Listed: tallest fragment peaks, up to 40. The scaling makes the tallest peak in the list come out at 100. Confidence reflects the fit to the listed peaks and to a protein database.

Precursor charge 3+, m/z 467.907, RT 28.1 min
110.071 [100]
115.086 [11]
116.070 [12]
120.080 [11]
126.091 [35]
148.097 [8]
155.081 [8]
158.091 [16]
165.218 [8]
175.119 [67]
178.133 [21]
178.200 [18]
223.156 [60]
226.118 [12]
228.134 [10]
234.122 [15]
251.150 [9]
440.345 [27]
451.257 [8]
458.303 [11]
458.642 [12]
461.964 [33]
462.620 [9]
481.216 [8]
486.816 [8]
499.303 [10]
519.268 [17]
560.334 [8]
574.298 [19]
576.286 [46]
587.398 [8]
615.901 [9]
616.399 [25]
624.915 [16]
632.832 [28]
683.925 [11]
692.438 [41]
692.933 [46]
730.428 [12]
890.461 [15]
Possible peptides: {"HINFC(cam)K(me2)EQAAR": 0.90}
Mods: carbamidomethylation on C5 and dimethylation on K6
Chemical formula: C60H96N20O17S
Share of listed intensity explained: 47%
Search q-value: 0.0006
Protein's organism: Mus musculus
Neutral mass: 1400.699 Da
Fragment assignments: 110.071 -> imm. H; 175.119 -> y1; 223.156 -> a2; 576.286 -> y9 2+; 632.832 -> y10 2+; 574.298 -> y5; 519.268 -> y8 2+; 158.091 -> y1-NH3; 890.461 -> y7; 730.428 -> y6; 120.080 -> imm. F; 251.150 -> b2

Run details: Material from Mus musculus was analysed. Conditions of this sample: strain: C57BL/6; material: primary cortical neurons (embryonic, 7 days in vitro); medium: neurobasal medium with B27; extract: N-terminal peptide enrichment (TAILS); fraction: fraction 2. Cleaved with trypsin. Note that the data were acquired on LTQ Orbitrap with HCD fragmentation.